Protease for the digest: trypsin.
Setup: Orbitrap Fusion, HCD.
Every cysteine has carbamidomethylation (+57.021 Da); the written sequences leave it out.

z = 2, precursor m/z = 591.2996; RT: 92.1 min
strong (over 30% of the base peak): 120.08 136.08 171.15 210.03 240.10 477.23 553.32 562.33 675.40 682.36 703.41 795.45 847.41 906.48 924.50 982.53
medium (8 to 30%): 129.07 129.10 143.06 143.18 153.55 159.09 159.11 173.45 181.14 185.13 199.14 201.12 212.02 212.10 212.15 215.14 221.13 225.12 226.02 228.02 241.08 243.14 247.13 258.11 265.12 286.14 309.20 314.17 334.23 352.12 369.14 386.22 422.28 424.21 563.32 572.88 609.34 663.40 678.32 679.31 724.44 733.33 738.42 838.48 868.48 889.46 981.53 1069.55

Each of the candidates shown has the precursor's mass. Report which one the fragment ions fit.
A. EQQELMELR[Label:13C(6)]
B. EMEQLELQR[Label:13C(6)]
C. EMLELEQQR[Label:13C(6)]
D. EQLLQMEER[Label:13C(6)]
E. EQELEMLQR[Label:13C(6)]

E, EQELEMLQR[Label:13C(6)]. b and y ions matched to peaks: 3 for A, 3 for B, 2 for C, 3 for D and 8 for E.

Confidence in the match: 99%
Fragment matches:
181.14: y1+
240.10: b2-H2O+
241.08: b2-NH3+
258.11: b2+
309.20: y2+
369.14: b3-H2O+
422.28: y3+
553.32: y4+
682.36: y5+
795.45: y6+
906.48: y7-H2O+
924.50: y7+